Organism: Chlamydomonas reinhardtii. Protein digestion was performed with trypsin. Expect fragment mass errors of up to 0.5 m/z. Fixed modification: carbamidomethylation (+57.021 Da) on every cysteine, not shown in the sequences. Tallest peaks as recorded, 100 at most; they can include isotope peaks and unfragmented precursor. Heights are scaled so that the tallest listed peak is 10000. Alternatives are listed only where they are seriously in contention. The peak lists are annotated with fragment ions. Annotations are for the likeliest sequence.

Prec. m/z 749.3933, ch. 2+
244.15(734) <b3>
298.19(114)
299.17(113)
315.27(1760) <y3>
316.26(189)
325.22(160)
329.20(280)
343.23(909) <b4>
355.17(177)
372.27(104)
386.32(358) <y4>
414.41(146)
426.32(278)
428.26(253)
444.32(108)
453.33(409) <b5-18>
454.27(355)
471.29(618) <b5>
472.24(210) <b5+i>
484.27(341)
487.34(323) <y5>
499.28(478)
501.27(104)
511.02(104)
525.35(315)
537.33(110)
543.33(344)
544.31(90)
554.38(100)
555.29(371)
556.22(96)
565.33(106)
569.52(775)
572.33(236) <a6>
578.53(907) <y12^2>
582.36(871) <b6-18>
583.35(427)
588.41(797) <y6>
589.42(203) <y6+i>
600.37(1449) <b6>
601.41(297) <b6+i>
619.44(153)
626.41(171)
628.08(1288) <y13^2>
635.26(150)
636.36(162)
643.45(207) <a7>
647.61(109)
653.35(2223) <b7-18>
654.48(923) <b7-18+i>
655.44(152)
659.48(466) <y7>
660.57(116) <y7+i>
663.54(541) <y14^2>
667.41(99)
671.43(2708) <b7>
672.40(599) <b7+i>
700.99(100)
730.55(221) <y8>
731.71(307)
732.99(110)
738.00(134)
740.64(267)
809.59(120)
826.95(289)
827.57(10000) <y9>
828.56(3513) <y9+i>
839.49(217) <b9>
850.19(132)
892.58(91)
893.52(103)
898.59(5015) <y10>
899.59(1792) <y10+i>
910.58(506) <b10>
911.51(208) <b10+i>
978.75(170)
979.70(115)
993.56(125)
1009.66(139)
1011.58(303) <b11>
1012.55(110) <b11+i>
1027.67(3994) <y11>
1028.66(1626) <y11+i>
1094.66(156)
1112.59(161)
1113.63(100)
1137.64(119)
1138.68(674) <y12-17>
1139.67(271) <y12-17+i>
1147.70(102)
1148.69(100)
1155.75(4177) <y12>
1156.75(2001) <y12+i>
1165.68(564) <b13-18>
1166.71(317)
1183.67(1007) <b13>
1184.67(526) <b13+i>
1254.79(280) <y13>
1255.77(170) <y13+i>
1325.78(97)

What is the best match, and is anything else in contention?
TAAVQEAPAATTAPAK
Confidence: 0.99
Other contenders: -

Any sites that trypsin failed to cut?
Zero missed sites.

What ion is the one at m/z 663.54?
m/z 663.54 = y14^2; the last 14 residues (AVQEAPAATTAPAK), charge 2+.

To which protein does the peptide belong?
glutamate--tRNA ligase (CHLRE_07g313700v5, A0A2K3DII9), residues 40 to 55.